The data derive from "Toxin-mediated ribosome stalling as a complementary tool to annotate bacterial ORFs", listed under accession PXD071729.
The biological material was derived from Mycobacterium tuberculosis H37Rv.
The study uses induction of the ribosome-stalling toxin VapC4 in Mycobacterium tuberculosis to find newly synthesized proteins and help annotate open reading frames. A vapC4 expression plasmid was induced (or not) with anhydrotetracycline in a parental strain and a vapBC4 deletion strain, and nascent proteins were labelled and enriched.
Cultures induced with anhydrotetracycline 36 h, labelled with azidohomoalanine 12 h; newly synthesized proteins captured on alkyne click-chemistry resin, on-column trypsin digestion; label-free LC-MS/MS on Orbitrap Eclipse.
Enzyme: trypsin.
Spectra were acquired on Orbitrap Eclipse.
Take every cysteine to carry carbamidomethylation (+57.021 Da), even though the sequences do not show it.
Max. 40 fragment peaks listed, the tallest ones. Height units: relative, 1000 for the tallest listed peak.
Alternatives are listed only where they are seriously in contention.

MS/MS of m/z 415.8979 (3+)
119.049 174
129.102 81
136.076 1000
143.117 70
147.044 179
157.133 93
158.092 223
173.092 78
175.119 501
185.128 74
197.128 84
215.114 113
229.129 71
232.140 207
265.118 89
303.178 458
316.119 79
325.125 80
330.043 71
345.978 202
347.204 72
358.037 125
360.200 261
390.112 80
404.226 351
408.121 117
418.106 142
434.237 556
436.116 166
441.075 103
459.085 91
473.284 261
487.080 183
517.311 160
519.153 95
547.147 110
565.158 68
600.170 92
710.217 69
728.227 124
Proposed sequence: LAATVADAVSTAR
Match probability: 90%
Calculated monoisotopic mass: 1244.6725 Da | Error: -0.5 ppm | Explained intensity: 22% | Protein match: Phosphoglucosamine mutase (glmM, P9WN41) | Protein positions: 436-448 | Taxon: Mycobacterium tuberculosis | Precursor neutral mass: 1244.672 Da
What each peak is:
119.049 174 = ?
129.102 81 = ?
136.076 1000 = ?
143.117 70 = ?
147.044 179 = ?
157.133 93 = a2+
158.092 223 = y1-NH3+
173.092 78 = ?
175.119 501 = y1+
185.128 74 = b2+
197.128 84 = ?
215.114 113 = ?
229.129 71 = y2-NH3+
232.140 207 = ?
265.118 89 = ?
303.178 458 = ?
316.119 79 = ?
325.125 80 = ?
330.043 71 = ?
345.978 202 = ?
347.204 72 = y3+
358.037 125 = ?
360.200 261 = ?
390.112 80 = ?
404.226 351 = ?
408.121 117 = ?
418.106 142 = ?
434.237 556 = y4+
436.116 166 = ?
441.075 103 = ?
459.085 91 = ?
473.284 261 = ?
487.080 183 = ?
517.311 160 = ?
519.153 95 = ?
547.147 110 = ?
565.158 68 = ?
600.170 92 = ?
710.217 69 = ?
728.227 124 = ?